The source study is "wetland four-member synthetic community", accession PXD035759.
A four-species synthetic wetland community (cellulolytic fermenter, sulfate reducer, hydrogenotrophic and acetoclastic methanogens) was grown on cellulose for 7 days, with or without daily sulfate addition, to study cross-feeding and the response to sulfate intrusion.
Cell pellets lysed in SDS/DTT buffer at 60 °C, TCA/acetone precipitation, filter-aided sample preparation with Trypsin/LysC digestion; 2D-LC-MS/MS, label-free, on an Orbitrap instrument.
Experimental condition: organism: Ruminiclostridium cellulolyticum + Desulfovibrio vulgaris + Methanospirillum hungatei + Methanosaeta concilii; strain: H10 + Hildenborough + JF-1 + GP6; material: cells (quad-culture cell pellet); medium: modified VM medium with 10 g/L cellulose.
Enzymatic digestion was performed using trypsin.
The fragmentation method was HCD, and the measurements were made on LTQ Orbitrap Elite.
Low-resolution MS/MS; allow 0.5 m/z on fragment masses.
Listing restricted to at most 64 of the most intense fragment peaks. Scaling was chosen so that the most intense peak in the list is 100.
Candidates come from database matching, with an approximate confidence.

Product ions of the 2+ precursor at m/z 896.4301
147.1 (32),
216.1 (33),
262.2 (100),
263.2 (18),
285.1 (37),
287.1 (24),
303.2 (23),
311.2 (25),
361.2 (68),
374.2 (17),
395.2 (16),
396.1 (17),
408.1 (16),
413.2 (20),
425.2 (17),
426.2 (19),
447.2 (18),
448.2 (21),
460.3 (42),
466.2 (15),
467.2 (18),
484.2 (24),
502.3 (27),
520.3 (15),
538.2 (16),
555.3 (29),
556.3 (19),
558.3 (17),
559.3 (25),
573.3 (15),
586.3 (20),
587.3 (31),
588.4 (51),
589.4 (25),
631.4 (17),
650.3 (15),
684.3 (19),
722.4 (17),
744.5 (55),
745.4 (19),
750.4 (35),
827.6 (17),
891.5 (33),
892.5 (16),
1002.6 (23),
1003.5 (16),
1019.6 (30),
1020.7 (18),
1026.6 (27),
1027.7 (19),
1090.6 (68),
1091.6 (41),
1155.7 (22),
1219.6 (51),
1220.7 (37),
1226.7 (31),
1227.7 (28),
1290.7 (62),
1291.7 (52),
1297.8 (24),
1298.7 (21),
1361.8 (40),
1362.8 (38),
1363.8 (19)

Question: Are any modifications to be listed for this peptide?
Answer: Yes, namely oxidation on M11.

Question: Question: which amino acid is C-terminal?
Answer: Lysine, written K.

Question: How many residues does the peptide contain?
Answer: Peptide length = 18 residues.

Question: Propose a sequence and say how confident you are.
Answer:
  GASSQAAEAQM[Oxidation]GVQVVDK | 0.99

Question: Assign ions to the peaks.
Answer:
* 147.1 = y1 +K
* 262.2 = y2 +D
* 361.2 = y3 +V
* 460.3 = y4 +V
* 588.4 = y5 +Q
* 744.5 = y7 +GV
* 891.5 = y8 +M[Oxidation]
* 1019.6 = y9 +Q
* 1090.6 = y10 +A
* 1219.6 = y11 +E
* 1290.7 = y12 +A
* 1361.8 = y13 +A
* 216.1 = b3 +GAS
* 303.2 = b4 +S
* 502.3 = b6 +QA
* 573.3 = b7 +A
* 285.1 = b4-H2O
* 413.2 = b5-H2O
* 484.2 = b6-H2O
* 555.3 = b7-H2O
* 684.3 = b8-H2O
* 589.4 = y5 M+1
* 745.4 = y7 M+1
* 892.5 = y8 M+1
* 1020.7 = y9 M+1
* 1091.6 = y10 M+1
* 1220.7 = y11 M+1
* 1291.7 = y12 M+1
* 1362.8 = y13 M+1

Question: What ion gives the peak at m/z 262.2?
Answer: m/z 262.2: y2, the last 2 residues (DK), charge 1+.

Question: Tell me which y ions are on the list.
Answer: y1, y2, y3, y4, y5, y7, y8, y9, y10, y11, y12 and y13.